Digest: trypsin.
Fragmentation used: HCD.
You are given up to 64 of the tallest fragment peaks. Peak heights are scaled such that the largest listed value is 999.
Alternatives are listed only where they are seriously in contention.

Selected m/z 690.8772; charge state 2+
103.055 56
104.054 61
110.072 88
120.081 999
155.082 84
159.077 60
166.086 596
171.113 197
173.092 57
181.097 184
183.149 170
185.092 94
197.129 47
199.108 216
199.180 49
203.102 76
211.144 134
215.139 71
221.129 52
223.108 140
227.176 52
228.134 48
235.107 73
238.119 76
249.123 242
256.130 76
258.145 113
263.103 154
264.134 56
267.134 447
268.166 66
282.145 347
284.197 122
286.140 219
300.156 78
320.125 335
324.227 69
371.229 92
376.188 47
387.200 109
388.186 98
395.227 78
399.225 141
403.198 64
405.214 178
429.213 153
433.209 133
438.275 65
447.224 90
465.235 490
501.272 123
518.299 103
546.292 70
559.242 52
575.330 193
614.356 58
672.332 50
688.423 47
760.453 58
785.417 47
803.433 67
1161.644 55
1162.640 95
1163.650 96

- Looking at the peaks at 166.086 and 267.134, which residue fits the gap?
  A difference of 101.048 is observed; it matches threonine (T), residue mass 101.048.

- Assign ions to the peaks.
  120.081 (Imm-F) | 166.086 (y1) | 171.113 (internal GL) | 181.097 (internal PT-H2O) | 183.149 (internal LP-CO) | 185.092 (internal TT-H2O) | 199.108 (internal PT) | 199.180 (internal LL-CO) | 203.102 (internal TT) | 211.144 (internal LP) | 227.176 (internal LL) | 235.107 (a2) | 249.123 (y2-H2O) | 258.145 (internal LSG) | 263.103 (b2) | 267.134 (y2) | 268.166 (internal GLP) | 282.145 (internal PTT-H2O) | 284.197 (internal GLL) | 286.140 (internal DGL) | 300.156 (internal PTT) | 320.125 (b3) | 371.229 (internal LLSG) | 399.225 (internal DGLL) | 405.214 (a4) | 433.209 (b4) | 447.224 (y4-H2O) | 465.235 (y4) | 518.299 (a5) | 546.292 (b5) | 785.417 (b8-H2O) | 803.433 (b8)

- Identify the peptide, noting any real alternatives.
  * FDGLLLSGLPTTF, 0.99